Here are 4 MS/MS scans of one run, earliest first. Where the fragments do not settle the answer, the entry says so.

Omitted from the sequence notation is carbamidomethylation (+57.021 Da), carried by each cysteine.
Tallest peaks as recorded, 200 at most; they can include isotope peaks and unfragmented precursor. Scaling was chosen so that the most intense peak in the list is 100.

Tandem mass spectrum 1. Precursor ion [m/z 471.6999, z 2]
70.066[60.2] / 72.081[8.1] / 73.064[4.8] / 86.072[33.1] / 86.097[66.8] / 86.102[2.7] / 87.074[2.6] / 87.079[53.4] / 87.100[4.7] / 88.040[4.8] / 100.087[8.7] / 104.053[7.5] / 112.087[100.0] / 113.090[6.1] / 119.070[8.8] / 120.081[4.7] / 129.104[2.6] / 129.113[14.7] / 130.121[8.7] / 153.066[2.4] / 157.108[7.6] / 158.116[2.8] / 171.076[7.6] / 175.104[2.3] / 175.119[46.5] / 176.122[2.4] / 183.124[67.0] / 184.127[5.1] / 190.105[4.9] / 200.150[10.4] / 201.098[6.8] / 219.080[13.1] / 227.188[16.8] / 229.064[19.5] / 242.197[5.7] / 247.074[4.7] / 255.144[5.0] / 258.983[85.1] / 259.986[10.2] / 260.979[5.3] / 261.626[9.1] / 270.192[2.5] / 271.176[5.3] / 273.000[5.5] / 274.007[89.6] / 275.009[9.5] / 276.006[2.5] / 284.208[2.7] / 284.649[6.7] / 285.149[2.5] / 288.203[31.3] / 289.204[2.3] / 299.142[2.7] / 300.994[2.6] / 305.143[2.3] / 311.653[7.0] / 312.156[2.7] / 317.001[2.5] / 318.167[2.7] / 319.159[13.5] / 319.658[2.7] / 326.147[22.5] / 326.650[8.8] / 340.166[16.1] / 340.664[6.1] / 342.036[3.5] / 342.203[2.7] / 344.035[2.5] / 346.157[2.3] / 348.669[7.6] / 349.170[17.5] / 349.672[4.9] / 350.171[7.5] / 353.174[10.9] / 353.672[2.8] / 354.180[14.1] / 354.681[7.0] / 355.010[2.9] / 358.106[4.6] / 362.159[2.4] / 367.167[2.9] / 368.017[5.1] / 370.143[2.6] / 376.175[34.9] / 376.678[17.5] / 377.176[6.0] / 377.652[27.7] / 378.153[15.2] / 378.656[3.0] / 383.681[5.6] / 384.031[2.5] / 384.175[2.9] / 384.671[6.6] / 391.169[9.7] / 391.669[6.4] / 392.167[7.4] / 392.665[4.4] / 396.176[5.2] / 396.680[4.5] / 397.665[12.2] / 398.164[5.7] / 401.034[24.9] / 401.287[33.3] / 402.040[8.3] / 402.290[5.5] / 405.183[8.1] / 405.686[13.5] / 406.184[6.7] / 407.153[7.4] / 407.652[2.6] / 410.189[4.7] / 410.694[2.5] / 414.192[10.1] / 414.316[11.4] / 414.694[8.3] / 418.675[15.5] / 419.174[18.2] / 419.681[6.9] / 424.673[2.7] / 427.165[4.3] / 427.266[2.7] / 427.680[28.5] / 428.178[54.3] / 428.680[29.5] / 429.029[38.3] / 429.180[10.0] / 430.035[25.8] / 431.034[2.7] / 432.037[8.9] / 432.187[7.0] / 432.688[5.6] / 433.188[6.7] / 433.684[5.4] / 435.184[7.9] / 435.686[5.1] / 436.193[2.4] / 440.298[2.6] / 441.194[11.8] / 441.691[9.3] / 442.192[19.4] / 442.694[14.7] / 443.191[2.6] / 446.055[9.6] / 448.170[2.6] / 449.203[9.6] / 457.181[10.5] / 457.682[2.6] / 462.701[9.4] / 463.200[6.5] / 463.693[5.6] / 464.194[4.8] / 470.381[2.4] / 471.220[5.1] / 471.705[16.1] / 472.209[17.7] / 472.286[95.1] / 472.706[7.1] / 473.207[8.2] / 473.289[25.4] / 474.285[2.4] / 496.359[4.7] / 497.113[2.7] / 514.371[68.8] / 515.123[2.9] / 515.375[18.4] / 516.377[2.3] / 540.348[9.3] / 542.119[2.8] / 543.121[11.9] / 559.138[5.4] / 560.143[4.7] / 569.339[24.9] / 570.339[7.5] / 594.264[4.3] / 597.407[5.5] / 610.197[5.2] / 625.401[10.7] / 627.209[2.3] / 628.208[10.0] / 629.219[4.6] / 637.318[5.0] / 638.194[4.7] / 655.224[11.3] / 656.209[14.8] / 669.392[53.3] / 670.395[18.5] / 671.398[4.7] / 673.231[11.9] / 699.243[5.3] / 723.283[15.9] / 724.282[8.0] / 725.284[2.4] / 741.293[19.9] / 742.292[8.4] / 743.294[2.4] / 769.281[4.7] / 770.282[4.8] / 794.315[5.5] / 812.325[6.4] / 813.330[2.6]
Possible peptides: {"DMEIILR + an iron(III) ion in place of three protons (+52.911 Da) (site open)": "highly likely"}
Measured neutral mass: 941.385 Da
Peak assignments:
imm(L/I): 86.097
a1: 88.040
imm(M): 104.053
imm(R-NH3): 112.087
imm(R-NH3) M+1: 113.090
imm(R): 129.113
y1-H2O: 157.108
y1: 175.119
y1 M+1: 176.122
a2: 219.080
b2-H2O: 229.064
b2: 247.074
y2-H2O: 270.192
y2-NH3: 271.176
y2: 288.203
y2 M+1: 289.204
y5(2+): 348.669
a3: 401.034
y3: 401.287
a3 M+1: 402.040
y3 M+1: 402.290
y6-H2O(2+): 405.183
b3: 429.029
y4-H2O: 496.359
y4: 514.371
y4 M+1: 515.375
y4 M+2: 516.377

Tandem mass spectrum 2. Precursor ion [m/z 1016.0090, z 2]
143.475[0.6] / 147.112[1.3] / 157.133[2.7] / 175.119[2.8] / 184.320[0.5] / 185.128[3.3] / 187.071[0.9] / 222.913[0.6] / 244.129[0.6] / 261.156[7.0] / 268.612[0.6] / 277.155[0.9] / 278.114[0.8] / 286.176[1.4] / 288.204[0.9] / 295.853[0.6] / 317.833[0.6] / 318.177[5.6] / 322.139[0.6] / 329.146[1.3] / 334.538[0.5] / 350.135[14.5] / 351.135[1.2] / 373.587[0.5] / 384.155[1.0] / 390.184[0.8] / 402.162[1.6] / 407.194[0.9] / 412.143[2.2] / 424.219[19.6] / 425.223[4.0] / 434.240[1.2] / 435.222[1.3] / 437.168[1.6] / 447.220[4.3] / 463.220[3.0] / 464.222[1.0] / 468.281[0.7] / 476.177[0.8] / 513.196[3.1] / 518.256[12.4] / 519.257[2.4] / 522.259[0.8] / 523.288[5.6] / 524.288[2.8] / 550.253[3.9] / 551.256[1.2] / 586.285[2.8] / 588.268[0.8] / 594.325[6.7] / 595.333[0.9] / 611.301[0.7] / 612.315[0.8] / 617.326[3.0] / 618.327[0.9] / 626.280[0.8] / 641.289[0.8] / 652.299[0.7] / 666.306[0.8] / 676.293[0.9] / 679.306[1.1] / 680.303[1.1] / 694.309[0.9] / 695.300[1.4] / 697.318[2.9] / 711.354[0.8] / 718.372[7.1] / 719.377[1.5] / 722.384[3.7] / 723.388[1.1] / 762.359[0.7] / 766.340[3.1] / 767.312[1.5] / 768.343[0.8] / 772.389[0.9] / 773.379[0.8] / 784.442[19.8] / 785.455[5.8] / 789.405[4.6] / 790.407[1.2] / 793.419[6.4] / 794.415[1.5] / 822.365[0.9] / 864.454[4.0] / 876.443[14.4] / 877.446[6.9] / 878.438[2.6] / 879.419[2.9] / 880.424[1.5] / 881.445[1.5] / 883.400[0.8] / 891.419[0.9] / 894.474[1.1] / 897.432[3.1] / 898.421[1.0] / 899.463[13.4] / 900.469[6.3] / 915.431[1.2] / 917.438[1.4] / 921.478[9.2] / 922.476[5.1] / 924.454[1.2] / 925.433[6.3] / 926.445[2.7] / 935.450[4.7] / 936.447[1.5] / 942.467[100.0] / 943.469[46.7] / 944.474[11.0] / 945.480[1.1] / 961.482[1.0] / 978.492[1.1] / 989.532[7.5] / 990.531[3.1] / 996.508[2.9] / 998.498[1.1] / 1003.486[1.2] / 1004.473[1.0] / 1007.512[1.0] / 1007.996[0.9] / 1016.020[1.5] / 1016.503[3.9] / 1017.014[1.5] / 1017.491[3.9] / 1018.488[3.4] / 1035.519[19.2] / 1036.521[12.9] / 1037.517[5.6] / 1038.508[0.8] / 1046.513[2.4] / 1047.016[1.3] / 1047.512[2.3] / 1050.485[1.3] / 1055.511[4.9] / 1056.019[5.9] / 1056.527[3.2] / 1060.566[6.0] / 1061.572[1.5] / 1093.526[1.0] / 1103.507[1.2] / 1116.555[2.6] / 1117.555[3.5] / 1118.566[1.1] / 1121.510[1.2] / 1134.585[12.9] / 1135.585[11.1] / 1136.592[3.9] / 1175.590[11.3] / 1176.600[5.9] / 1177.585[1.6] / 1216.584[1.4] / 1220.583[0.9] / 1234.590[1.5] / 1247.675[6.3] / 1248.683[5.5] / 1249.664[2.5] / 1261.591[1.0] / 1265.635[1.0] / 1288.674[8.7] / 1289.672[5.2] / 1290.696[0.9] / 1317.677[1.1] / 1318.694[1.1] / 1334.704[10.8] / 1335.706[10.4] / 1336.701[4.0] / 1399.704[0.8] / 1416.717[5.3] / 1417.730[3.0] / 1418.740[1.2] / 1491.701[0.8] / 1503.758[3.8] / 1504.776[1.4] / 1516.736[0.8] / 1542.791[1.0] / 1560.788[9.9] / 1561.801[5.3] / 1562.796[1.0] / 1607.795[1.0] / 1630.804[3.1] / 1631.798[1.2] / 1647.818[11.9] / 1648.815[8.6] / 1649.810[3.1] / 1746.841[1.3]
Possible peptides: {"ALTDNAQ(-nh3)SLVNGAAQAVYNK": "about even", "ALTDN(-nh3)AQSLVNGAAQAVYNK": "less likely"}
Localization is not certain.
Measured neutral mass: 2030.003 Da
Peak assignments, assuming the first:
y1: 147.112
a2: 157.133
b2: 185.128
y2-NH3: 244.129
y2: 261.156
b3: 286.176
internal TDNA: 402.162
y3-NH3: 407.194
internal DNAQ(-nh3): 412.143
y3: 424.219
y3 M+1: 425.223
y4: 523.288
y4 M+1: 524.288
b6: 586.285
y5: 594.325
y5 M+1: 595.333
b7-H2O: 679.306
b7: 697.318
y6: 722.384
y6 M+1: 723.388
b8-H2O: 766.340
b8-NH3: 767.312
y7: 793.419
y7 M+1: 794.415
y8: 864.454
b9-H2O: 879.419
b9-H2O M+1: 880.424
b9: 897.432
y18-NH3(2+): 915.431
y9: 921.478
y9 M+1: 922.476
b10-H2O: 978.492
b10: 996.508
y10: 1035.519
y10 M+1: 1036.521
y10 M+2: 1037.517
b11-NH3: 1093.526
y11-NH3: 1117.555
y11-NH3 M+1: 1118.566
y11: 1134.585
y11 M+1: 1135.585
y11 M+2: 1136.592
b13-H2O: 1220.583
y12: 1247.675
y12 M+1: 1248.683
y13-NH3: 1317.677
y13: 1334.704
y13 M+1: 1335.706
y13 M+2: 1336.701
b16-NH3: 1491.701
b17: 1607.795
y16: 1630.804
y16 M+1: 1631.798

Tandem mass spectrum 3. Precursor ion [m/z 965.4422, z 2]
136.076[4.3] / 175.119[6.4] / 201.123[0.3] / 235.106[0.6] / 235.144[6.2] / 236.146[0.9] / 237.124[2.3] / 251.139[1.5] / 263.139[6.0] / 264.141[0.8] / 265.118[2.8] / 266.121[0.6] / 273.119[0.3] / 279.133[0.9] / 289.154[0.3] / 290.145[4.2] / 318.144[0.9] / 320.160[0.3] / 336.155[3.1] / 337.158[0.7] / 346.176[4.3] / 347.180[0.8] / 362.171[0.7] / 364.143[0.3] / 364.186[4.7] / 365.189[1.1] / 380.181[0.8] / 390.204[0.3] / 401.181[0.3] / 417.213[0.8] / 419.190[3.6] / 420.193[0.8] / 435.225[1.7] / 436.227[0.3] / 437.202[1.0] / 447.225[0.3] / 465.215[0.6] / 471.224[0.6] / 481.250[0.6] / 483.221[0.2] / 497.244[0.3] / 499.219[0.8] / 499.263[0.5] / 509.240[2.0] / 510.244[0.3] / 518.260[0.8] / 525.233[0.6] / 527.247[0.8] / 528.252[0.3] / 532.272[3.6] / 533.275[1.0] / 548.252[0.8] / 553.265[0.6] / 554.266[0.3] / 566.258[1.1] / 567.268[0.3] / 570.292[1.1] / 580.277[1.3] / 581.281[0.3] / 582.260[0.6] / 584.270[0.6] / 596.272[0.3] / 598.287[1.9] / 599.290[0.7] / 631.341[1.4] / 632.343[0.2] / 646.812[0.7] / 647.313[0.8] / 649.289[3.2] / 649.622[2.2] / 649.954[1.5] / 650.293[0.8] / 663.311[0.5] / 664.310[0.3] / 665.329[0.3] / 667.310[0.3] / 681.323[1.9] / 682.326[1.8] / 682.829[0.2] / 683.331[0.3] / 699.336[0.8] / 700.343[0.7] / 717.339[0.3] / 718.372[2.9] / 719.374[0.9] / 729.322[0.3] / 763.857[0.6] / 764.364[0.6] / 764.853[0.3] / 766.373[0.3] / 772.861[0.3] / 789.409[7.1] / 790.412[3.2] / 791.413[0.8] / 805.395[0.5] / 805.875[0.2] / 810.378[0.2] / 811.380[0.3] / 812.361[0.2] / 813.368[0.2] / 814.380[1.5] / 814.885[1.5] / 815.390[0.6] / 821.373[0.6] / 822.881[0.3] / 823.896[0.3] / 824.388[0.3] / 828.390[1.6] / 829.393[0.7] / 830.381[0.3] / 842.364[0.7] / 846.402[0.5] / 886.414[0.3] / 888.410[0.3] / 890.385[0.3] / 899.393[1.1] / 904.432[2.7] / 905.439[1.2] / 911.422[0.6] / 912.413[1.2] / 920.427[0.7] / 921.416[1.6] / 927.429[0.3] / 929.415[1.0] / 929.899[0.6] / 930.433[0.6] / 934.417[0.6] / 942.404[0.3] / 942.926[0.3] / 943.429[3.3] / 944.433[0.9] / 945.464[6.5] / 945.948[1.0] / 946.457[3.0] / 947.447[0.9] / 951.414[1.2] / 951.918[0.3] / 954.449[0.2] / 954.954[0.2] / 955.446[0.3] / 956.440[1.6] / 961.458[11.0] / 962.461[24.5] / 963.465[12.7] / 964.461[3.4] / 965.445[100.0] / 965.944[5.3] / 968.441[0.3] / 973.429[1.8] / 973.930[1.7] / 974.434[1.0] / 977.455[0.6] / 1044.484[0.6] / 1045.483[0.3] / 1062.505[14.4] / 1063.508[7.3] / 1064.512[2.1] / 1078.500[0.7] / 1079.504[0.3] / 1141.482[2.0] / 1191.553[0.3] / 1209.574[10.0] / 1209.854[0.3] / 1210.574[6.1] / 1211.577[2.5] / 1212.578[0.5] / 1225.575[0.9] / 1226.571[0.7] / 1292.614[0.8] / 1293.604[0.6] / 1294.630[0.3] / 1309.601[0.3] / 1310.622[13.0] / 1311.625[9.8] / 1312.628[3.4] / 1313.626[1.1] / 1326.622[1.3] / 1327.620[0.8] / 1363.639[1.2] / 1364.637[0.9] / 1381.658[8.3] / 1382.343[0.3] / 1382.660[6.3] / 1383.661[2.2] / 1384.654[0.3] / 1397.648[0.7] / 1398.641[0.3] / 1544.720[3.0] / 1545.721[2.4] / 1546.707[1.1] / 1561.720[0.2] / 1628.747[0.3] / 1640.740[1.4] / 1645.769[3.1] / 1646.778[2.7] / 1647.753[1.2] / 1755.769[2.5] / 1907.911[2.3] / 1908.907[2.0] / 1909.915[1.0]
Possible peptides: no confident match
Measured neutral mass: 1928.870 Da

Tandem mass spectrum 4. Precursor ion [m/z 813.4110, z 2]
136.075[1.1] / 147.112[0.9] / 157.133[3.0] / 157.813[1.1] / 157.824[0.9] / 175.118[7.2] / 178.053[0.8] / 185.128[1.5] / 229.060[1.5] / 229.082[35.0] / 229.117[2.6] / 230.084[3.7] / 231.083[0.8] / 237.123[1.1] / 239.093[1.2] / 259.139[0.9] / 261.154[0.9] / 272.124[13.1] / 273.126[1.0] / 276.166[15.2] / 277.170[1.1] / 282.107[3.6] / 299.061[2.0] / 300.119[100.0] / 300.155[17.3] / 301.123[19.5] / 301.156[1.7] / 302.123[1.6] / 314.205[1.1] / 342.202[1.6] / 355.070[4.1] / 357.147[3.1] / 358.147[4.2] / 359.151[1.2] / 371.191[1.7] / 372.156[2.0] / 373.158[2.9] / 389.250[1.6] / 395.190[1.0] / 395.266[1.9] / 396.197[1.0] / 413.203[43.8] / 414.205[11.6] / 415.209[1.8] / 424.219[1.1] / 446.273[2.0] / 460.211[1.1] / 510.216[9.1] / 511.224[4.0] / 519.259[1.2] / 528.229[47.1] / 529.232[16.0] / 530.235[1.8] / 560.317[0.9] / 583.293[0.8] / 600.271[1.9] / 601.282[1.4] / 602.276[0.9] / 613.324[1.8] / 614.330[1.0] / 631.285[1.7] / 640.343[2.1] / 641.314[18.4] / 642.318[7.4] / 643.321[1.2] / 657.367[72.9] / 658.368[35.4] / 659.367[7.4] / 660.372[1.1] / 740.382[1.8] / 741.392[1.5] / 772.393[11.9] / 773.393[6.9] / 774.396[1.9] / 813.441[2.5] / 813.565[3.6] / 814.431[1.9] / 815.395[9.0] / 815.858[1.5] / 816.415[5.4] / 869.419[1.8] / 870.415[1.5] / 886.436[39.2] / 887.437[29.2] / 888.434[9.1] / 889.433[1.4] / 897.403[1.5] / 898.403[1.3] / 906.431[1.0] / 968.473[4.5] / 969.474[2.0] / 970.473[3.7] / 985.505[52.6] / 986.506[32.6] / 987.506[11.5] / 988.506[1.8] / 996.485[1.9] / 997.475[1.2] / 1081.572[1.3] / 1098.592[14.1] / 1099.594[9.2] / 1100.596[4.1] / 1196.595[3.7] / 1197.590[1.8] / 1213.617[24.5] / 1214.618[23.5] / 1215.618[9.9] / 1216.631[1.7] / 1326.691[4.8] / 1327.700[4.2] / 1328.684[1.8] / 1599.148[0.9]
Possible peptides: {"(fo)-EAALDIVNDPNGITR": "highly likely"}
Measured neutral mass: 1624.807 Da
Peak assignments:
internal AL-CO: 157.133
y1: 175.118
internal AL: 185.128
b2: 229.082
internal LD: 229.117
b2 M+1: 230.084
y2-NH3: 259.139
a3: 272.124
a3 M+1: 273.126
y2: 276.166
y2 M+1: 277.170
b3-H2O: 282.107
b3: 300.119
internal ALD: 300.155
b3 M+1: 301.123
internal ALD M+1: 301.156
b3 M+2: 302.123
internal LDI: 342.202
internal AALD: 371.191
y3: 389.250
b4-H2O: 395.190
b4: 413.203
b4 M+1: 414.205
b4 M+2: 415.209
y4: 446.273
b5-H2O: 510.216
b5-H2O M+1: 511.224
b5: 528.229
b5 M+1: 529.232
b5 M+2: 530.235
y5: 560.317
y6-NH3: 640.343
b6: 641.314
b6 M+1: 642.318
b6 M+2: 643.321
y6: 657.367
y6 M+1: 658.368
y6 M+2: 659.367
y6 M+3: 660.372
b7: 740.382
b7 M+1: 741.392
y7: 772.393
y7 M+1: 773.393
y7 M+2: 774.396
y8: 886.436
y8 M+1: 887.437
y8 M+2: 888.434
y8 M+3: 889.433
y9-NH3: 968.473
y9-NH3 M+1: 969.474
y9: 985.505
y9 M+1: 986.506
y9 M+2: 987.506
y9 M+3: 988.506
y10-NH3: 1081.572
y10: 1098.592
y10 M+1: 1099.594
y10 M+2: 1100.596
y11-NH3: 1196.595
y11-NH3 M+1: 1197.590
y11: 1213.617
y11 M+1: 1214.618
y11 M+2: 1215.618
y11 M+3: 1216.631
y12: 1326.691
y12 M+1: 1327.700

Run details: The sample analysed here came from Synechocystis sp. PCC 6803 substr. GT-S. The study aims to model the structure of the cyanobacterial phycobilisome core and its coupling to the photosystems. Isolated phycobilisome core preparations were cross-linked with an isotope-coded cross-linker, and the cross-links were identified by mass spectrometry. The cross-link restraints were combined with homology modeling. Phycobilisome core was cross-linked with BS3-H12/D12 (10-, 50- or 100-fold excess), quenched with Tris, desalted and acetone precipitated. It was reduced with TCEP, alkylated with iodoacetamide and digested with Lys-C and trypsin, then analysed by LC-MS/MS on a Q Exactive HF. Conditions of this sample: treatment: BS3 chemical cross-linking. Digestion of the proteins employed trypsin. Spectrometer: Q Exactive HF.